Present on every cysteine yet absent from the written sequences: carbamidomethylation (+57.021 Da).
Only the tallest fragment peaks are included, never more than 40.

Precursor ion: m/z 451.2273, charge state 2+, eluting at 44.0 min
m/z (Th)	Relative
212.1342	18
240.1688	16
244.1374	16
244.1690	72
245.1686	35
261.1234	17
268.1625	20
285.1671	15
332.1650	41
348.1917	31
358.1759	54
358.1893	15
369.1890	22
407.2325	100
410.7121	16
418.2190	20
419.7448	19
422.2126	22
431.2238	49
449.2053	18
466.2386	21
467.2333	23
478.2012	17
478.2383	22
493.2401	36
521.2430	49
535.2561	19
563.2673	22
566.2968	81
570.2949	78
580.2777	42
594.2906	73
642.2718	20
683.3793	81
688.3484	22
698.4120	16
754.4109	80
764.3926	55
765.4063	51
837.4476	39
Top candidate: M[+15.9949]ALYYPK
Est. probability: 0.99
Next best: none found
Mods: oxidation on M1 | Share of listed intensity explained: 38% | Protein match: Uncharacterized dipeptidase C3A11.10c (SPAC3A11.10c, O14124) | Protein's organism: Schizosaccharomyces pombe | Precursor neutral mass: 900.440 Da | Stretches of unproven order: P6-K7
Marked peaks: y2 at 244.17, b3 at 332.17, internal ALY at 348.19, y3 at 407.23, y4 at 570.29, b5-CH4SO at 594.29, y5 at 683.38, y6 at 754.41

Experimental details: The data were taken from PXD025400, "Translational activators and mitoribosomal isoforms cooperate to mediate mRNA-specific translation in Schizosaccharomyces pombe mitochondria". Sample species: Schizosaccharomyces pombe 927. Experimental condition: material: mitochondria; extract: anti-cMyc immunoprecipitate. The digestion used trypsin. MS/MS acquired on timsTOF Pro.